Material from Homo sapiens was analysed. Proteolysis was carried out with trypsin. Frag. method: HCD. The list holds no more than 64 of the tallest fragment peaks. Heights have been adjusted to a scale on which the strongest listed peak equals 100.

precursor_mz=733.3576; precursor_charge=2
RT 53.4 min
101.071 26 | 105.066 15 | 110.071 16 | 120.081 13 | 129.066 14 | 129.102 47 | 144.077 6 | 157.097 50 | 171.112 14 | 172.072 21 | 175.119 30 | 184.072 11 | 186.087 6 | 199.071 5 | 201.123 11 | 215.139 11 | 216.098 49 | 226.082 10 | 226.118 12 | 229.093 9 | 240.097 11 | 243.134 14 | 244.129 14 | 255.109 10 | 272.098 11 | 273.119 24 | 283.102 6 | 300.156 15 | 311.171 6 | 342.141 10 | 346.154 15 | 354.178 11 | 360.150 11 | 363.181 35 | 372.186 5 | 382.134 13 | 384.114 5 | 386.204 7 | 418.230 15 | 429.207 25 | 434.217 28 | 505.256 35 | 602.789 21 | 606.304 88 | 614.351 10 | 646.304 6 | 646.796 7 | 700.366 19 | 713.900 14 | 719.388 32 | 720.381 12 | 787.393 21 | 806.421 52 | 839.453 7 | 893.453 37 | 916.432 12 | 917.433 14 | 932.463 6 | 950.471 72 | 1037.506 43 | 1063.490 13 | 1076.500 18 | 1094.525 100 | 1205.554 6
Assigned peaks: y(1) (175.119) | y(3) (363.181) | y(4) (434.217) | y(5) (505.256) | y(6) (606.304) | y(7) (719.388) | y(8) (806.421) | y(9) (893.453) | y(10) (950.471) | y(11) (1037.506) | y(12) (1094.525) | b(1) (157.097) | b(2) (244.129) | b(3) (372.186) | b(4) (429.207) | y(3)-NH3 (346.154) | y(10)-H2O (932.463) | y(13)-NH3 (1205.554) | y(13)-H2O++ (602.789) | y(14)-H2O++ (646.304) | y(14)-NH3++ (646.796) | b(2)-H2O (226.118) | b(3)-H2O (354.178) | a(1) (129.102) | AG internal (129.066) | QG internal (186.087) | SI internal (201.123) | IT internal (215.139) | SQ internal (216.098) | SQG-H2O internal (255.109) | SQG internal (273.119) | SQGS internal (360.150) | immonium Q (101.071)
Likeliest peptide: (carb)-LSQGSGSSITAAGMR
Probability: 99%
Mods: carbamylation on the N-terminus
Formula: C57H100N20O23S
Monoisotopic mass: 1464.6991 Da
Mass error: +1.1 ppm
Protein match: Ras/Rap GTPase-activating protein SynGAP (SYNGAP1, Q96PV0)
Species: Homo sapiens
Neutral mass: 1464.701 Da
Order not fixed by the main ion series: G13-M14